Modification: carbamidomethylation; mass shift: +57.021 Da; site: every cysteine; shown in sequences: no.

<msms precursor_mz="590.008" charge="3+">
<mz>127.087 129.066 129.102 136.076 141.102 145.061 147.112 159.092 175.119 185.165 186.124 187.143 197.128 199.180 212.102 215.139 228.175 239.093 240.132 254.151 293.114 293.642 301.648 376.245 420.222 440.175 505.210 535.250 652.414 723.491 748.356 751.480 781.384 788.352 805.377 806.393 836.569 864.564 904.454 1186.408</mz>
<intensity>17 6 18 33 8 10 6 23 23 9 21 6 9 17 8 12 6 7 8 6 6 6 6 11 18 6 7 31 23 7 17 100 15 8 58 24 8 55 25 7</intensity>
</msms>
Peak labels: b7 = 751.48; y8 = 805.38; b8 = 864.56; y5 = 535.25; y9 = 904.45; y1 = 175.12; b6 = 652.41; y4 = 420.22; y7 = 748.36; b2-NH3^2+ = 127.09; int(TL) = 215.14; b7^2+ = 376.25; int(TL-H2O) = 197.13; a8 = 836.57; y8-NH3 = 788.35; a7 = 723.49; int(TL-CO) = 187.14
Match: IRPTLAVIVGNVDASSR
Confidence: confident
Molecular formula: C76H134N24O24; Theoretical neutral mass: 1767.0003 Da; Matched intensity: 62%; Backbone bonds with an ion: 8 of 16; Neutral mass: 1767.002 Da; Order taken from the database: I1-A6, N11-V12, A14-S16

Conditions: Source organism: Pseudomonas aeruginosa BWHPSA046. The sample: strain: PAO1; material: total cell lysate; extract: streptavidin enrichment of desthiobiotin-clicked proteins. Proteins were proteolysed with trypsin. The peptides were measured on Q Exactive Plus. Note that fragments of known charge are reported as if singly charged.